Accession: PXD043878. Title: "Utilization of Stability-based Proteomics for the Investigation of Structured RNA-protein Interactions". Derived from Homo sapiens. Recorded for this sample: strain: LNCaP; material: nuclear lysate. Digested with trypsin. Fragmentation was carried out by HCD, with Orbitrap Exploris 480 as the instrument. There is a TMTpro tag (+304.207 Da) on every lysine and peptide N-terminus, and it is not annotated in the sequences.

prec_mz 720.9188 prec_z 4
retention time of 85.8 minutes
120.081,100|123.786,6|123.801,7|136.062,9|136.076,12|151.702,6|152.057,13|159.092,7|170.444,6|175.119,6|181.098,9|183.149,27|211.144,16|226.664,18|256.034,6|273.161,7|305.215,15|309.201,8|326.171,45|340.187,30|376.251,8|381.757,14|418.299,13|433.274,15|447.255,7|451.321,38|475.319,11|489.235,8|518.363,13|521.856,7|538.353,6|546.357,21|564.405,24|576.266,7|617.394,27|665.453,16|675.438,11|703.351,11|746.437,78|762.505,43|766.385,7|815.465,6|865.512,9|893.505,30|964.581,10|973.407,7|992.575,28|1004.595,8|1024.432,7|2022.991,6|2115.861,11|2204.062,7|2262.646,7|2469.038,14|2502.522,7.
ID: QLAEFVPLDYSVPIEIPTIK
Est. probability: 0.99
Formula: C124[13C]14H220N24[15N]4O37
Calculated mass: 2879.6545 Da
Error: -2.9 ppm
Intensity explained: 70%
Cleavages seen: 10 of 19
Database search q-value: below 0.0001
Order not shown by the fragments: P7-I16
Peak identities: y1 +K at 451.321, y2 +I at 564.405, y3 +T at 665.453, y4 +P at 762.505, y4²⁺ at 381.757, b1 +Q at 433.274, b2 +L at 546.357, b3 +A at 617.394, b4 +E at 746.437, b5 +F at 893.505, b6 +V at 992.575, a2 at 518.363, a5 at 865.512, a6 at 964.581, PL-CO internal at 183.149, PL internal at 211.144, PLD internal at 326.171, PIE internal at 340.187, PLDY internal at 489.235, PLDYS internal at 576.266, imm F at 120.081, imm Y at 136.076, intact tag at 305.215